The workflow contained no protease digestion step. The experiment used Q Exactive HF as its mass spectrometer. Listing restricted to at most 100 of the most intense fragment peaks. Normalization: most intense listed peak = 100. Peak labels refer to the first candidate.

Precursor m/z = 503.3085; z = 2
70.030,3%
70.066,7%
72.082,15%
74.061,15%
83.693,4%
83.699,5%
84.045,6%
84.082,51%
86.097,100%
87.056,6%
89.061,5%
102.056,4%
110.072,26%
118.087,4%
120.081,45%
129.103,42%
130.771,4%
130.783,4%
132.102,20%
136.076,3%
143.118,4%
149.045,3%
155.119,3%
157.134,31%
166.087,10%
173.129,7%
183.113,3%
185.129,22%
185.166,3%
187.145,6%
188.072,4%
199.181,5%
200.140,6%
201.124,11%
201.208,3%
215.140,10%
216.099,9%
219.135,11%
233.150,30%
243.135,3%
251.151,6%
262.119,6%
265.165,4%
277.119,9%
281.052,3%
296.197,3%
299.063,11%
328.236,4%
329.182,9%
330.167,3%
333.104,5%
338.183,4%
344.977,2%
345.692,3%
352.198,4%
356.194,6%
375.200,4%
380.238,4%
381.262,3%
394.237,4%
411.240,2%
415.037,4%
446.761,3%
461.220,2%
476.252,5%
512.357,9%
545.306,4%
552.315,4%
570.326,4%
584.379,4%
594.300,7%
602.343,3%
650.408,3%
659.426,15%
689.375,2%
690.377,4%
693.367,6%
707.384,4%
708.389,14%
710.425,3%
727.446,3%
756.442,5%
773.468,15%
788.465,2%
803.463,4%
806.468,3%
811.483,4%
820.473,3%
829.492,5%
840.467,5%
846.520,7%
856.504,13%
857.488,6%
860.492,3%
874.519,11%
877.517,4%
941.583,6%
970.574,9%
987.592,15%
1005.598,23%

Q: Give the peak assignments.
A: 132.10 (y1), 233.15 (y2), 877.52 (y8), 200.14 (b2), 328.24 (b3), 512.36 (b5), 659.43 (b6), 773.47 (b7), 874.52 (b8), 215.14 (y2-H2O), 329.18 (y3-H2O), 330.17 (y3-NH3), 476.25 (y4-H2O), 788.47 (y7-H2O), 860.49 (y8-NH3), 183.11 (b2-NH3), 381.26 (b4-H2O), 756.44 (b7-NH3), 856.50 (b8-H2O), 857.49 (b8-NH3), 846.52 (a8), 74.06 (T immonium), 84.08 (K-NH3 immonium), 86.10 (L/I immonium), 87.06 (N immonium), 120.08 (F immonium)

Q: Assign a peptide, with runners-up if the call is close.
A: KAKALFNTL
Confidence: 0.99